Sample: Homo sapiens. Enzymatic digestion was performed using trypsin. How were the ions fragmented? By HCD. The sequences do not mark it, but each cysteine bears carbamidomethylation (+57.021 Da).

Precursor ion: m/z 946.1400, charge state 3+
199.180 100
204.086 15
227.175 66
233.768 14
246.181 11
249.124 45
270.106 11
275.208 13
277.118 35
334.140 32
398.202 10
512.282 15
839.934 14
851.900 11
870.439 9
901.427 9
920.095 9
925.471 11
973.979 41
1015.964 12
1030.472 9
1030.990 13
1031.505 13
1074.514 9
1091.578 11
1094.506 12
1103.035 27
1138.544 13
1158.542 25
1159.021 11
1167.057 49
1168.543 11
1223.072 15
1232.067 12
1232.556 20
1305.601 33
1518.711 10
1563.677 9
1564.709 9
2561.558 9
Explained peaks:
m/z 199.180: a2
m/z 227.175: b2
m/z 246.181: y2
m/z 249.124: int. FE-CO
m/z 270.106: int. PGD
m/z 277.118: int. FE
m/z 334.140: int. FEG
m/z 398.202: int. PGDK
m/z 512.282: y4
m/z 925.471: y15++
m/z 973.979: y16++
m/z 1030.990: y17++
m/z 1074.514: y18++
m/z 1091.578: y8
m/z 1094.506: y19-NH3++
m/z 1103.035: y19++
m/z 1138.544: y20++
m/z 1158.542: b12
m/z 1167.057: y21++
m/z 1223.072: y22-NH3++
Possible peptides:
  LLFEGAGSNPGDKTLEDRFFEHEVK as its M+1 isotope (confidence 90%)
Molecular formula: C127H191N33O41
Theoretical neutral mass: 2834.3875 Da
Intensity explained: 68%
Cleavages seen: 12 of 24
Taxon: Homo sapiens
Observed mass: 2835.398 Da (M+1 peak)